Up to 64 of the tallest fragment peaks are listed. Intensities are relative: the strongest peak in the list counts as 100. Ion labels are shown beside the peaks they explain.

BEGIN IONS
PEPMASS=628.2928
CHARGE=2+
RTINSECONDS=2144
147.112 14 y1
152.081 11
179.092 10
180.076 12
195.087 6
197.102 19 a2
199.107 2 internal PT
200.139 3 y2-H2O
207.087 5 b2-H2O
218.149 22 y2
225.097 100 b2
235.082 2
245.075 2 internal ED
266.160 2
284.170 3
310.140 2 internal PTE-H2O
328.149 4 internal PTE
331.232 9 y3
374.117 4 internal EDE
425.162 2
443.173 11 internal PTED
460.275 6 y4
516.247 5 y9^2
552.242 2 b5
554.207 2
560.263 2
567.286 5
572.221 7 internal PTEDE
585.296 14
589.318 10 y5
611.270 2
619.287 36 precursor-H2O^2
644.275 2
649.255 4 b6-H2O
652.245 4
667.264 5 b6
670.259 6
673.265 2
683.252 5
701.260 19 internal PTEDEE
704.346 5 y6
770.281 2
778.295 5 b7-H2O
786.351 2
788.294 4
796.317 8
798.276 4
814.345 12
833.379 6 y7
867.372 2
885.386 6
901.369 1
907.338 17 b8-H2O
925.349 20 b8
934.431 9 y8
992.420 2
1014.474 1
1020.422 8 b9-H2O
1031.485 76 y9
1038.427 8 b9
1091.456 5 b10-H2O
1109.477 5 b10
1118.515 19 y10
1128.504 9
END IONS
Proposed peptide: HSPTEDEEIAK
Assignment confidence: near certain, 99%
Modifications: none | Monoisotopic mass: 1254.5728 Da | Error: -1.4 ppm | Explained intensity: 77% | Bonds covered: 10 of 10 | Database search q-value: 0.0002 | From protein: Microtubule-associated protein 1B (Map1b, P15205) | Residues: 962-972 | Taxon: Rattus norvegicus | Measured neutral mass: 1254.571 Da | Order taken from the database: none

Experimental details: Origin (species): Rattus norvegicus. The study asks how the activated GLP-1 receptor in pancreatic beta cells links to mitochondrial remodelling. Anti-FLAG co-immunoprecipitates from rat INS-1 832/3 cells stably expressing SNAP/FLAG-tagged human GLP-1R were analysed by label-free LC-MS/MS to define receptor interactors under vehicle versus brief agonist stimulation. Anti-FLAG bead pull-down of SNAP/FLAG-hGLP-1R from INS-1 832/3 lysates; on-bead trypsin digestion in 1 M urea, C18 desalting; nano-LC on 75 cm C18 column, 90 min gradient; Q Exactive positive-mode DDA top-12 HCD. Enzyme: trypsin. Fragment spectra were generated by HCD and measured on Q Exactive.